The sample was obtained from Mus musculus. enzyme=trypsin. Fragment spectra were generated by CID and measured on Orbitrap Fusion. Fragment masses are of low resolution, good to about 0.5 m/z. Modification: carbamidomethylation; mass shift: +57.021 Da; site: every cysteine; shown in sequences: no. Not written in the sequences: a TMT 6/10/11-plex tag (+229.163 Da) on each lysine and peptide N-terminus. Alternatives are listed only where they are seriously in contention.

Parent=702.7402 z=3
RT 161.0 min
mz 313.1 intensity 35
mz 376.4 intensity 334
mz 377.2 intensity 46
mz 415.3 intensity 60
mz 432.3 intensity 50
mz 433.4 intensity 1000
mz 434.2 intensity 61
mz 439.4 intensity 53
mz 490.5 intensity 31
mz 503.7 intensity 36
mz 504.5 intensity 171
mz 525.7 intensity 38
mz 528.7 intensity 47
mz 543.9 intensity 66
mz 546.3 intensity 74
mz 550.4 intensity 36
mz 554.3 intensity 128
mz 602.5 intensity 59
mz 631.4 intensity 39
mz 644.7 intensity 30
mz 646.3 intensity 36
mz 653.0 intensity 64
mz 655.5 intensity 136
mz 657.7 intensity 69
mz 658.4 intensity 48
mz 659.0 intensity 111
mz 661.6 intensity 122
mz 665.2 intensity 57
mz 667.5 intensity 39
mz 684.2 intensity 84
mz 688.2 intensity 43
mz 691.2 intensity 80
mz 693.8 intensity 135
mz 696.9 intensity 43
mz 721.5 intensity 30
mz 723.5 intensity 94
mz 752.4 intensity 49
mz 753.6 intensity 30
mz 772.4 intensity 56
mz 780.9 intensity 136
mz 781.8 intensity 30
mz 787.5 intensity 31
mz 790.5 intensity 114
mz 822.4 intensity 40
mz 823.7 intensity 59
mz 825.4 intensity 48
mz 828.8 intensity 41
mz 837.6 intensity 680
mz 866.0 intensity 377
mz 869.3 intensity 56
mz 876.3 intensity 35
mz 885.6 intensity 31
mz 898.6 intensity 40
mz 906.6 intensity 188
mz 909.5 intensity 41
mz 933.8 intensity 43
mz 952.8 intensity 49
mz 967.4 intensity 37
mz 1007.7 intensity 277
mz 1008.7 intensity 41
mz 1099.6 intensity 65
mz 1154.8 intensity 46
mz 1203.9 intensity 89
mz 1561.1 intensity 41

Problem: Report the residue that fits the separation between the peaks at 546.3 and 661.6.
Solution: A residue mass of 115.0, that of aspartate (D), matches the observed gap of 115.3.

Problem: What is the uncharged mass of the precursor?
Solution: 2105.199 Da, which is the difference m/z − 1.00728 multiplied by 3.

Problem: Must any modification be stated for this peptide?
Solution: None to report.

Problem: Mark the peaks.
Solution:
  376.4 y1
  377.2 y1 M+1
  415.3 y2-H2O
  433.4 y2
  504.5 b7++
  543.9 b8-H2O++
  546.3 y3
  550.4 y8++
  602.5 b9++
  659.0 b10++
  661.6 y4
  723.5 b11++
  780.9 b12++
  790.5 y5
  837.6 b13++
  866.0 b14++
  885.6 y6-H2O
  906.6 b6
  1007.7 b7
  1008.7 b7 M+1
  1099.6 y8
  1203.9 b9
  1561.1 b12

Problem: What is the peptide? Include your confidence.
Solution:
- SLEVTFTPVIEDIGK (99%)

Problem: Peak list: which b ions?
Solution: b6, b7, b9, b10, b11, b12, b13 and b14.

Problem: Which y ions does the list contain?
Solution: y1, y2, y3, y4, y5 and y8.